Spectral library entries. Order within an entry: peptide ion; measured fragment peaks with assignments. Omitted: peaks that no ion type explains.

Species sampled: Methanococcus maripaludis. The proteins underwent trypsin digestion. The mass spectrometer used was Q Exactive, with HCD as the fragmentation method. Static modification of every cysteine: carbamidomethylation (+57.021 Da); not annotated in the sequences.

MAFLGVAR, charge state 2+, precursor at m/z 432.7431
Masse 72.082 Int. 5 (imm V)
Masse 86.097 Int. 29 (imm L/I)
Masse 104.054 Int. 64 (imm M)
Masse 112.087 Int. 2 (imm R-NH3)
Masse 120.081 Int. 71 (imm F)
Masse 129.103 Int. 2 (int GV-CO)
Masse 143.118 Int. 1 (int LG-CO)
Masse 157.097 Int. 2 (int GV)
Masse 157.109 Int. 1 (y1-H2O)
Masse 158.093 Int. 3 (y1-NH3)
Masse 171.113 Int. 1 (int LG)
Masse 175.090 Int. 75 (a2)
Masse 175.119 Int. 27 (y1)
Masse 191.118 Int. 7 (int AF-CO)
Masse 203.085 Int. 62 (b2)
Masse 219.114 Int. 5 (int AF)
Masse 228.135 Int. 2 (int GVA)
Masse 229.130 Int. 12 (y2-NH3)
Masse 233.165 Int. 24 (int FL-CO)
Masse 246.157 Int. 6 (y2)
Masse 258.169 Int. 2 (y5^2)
Masse 261.160 Int. 8 (int FL)
Masse 270.182 Int. 1 (int LGV)
Masse 318.182 Int. 4 (int FLG)
Masse 328.199 Int. 1 (y3-NH3)
Masse 332.142 Int. 1 (b3-H2O)
Masse 332.198 Int. 1 (int AFL)
Masse 341.219 Int. 1 (int LGVA)
Masse 345.225 Int. 5 (y3)
Masse 350.154 Int. 23 (b3)
Masse 385.220 Int. 4 (y4-NH3)
Masse 389.220 Int. 2 (int AFLG)
Masse 402.247 Int. 100 (y4)
Masse 498.303 Int. 3 (y5-NH3)
Masse 515.331 Int. 57 (y5)
Masse 645.374 Int. 2 (y6-NH3)
Masse 662.400 Int. 50 (y6)
Masse 733.437 Int. 19 (y7)
Reliability: high

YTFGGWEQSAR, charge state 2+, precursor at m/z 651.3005
Masse 101.072 Int. 1 (imm Q)
Masse 112.087 Int. 1 (imm R-NH3)
Masse 120.081 Int. 65 (imm F)
Masse 136.076 Int. 72 (imm Y)
Masse 158.093 Int. 2 (y1-NH3)
Masse 159.092 Int. 10 (imm W)
Masse 175.119 Int. 14 (y1)
Masse 177.103 Int. 6 (int FG-CO)
Masse 205.098 Int. 9 (int FG)
Masse 216.114 Int. 2 (int GW-CO)
Masse 221.129 Int. 20 (int TF-CO)
Masse 231.113 Int. 2 (int TF-H2O)
Masse 237.124 Int. 59 (a2)
Masse 244.108 Int. 5 (int GW)
Masse 246.157 Int. 4 (y2)
Masse 247.108 Int. 29 (b2-H2O)
Masse 249.124 Int. 6 (int TF)
Masse 262.119 Int. 5 (int FGG)
Masse 265.119 Int. 23 (b2)
Masse 288.135 Int. 1 (int WE-CO)
Masse 301.130 Int. 3 (int GGW)
Masse 306.145 Int. 3 (int TFG)
Masse 316.130 Int. 2 (int WE)
Masse 333.189 Int. 11 (y3)
Masse 380.177 Int. 2 (y6-NH3^2)
Masse 388.689 Int. 1 (y6^2)
Masse 394.177 Int. 5 (b3-H2O)
Masse 430.172 Int. 2 (int GGWE)
Masse 443.235 Int. 2 (y4-H2O)
Masse 444.220 Int. 3 (y4-NH3)
Masse 448.198 Int. 1 (int FGGW)
Masse 461.247 Int. 23 (y4)
Masse 519.245 Int. 4 (y9^2)
Masse 572.280 Int. 3 (y5-H2O)
Masse 573.268 Int. 1 (y5-NH3)
Masse 590.290 Int. 31 (y5)
Masse 776.370 Int. 18 (y6)
Masse 816.366 Int. 1 (y7-NH3)
Masse 833.391 Int. 39 (y7)
Masse 872.404 Int. 2 (y8-H2O)
Masse 873.387 Int. 3 (y8-NH3)
Masse 890.412 Int. 100 (y8)
Masse 1019.470 Int. 1 (y9-H2O)
Masse 1020.460 Int. 3 (y9-NH3)
Masse 1037.481 Int. 86 (y9)
Masse 1120.516 Int. 2 (y10-H2O)
Masse 1138.530 Int. 15 (y10)
Reliability: high